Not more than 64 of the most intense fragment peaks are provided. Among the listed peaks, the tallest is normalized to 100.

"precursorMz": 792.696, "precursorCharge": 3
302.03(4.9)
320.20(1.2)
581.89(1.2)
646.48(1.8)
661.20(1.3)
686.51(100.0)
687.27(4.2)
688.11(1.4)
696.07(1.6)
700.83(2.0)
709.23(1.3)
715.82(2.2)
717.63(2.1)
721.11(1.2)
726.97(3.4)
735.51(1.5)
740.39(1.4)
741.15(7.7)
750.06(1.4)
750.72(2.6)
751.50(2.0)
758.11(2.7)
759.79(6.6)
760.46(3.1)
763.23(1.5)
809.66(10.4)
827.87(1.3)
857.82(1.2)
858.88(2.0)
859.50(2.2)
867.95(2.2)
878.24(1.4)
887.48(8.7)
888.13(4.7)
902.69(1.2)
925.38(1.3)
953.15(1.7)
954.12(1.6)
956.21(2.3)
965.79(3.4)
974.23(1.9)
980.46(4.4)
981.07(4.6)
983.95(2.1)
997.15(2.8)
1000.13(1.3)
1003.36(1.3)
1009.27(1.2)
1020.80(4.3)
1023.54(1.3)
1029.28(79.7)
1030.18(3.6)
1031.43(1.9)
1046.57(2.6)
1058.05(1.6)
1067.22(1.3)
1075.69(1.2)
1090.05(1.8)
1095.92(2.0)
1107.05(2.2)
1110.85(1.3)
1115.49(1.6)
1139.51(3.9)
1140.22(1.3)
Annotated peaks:
- y17(3+), 686.51
- y12(2+), 759.79
- y13(2+), 809.66
- y14(2+), 858.88
- y15(2+), 887.48
- y16(2+), 980.46
- y17(2+), 1029.28
Suggested sequence: (fo)-QYPWGVVQVENENHC(cam)DFVK - 85%
Intensity explained: 63%
Backbone bonds with an ion: 6 of 18
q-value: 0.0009
Neutral mass: 2375.066 Da
Residues the ladder does not order: Q1-Y2, Q8-K19

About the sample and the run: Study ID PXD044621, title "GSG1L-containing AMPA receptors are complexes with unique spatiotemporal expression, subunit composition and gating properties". Species: Rattus norvegicus. Recorded for this sample: material: brain membranes; extract: affinity purified protein complexes, in-gel tryptic digest. enzyme=trypsin. What were the spectra measured on? LTQ Orbitrap Elite. Low-resolution MS/MS; allow 0.5 m/z on fragment masses.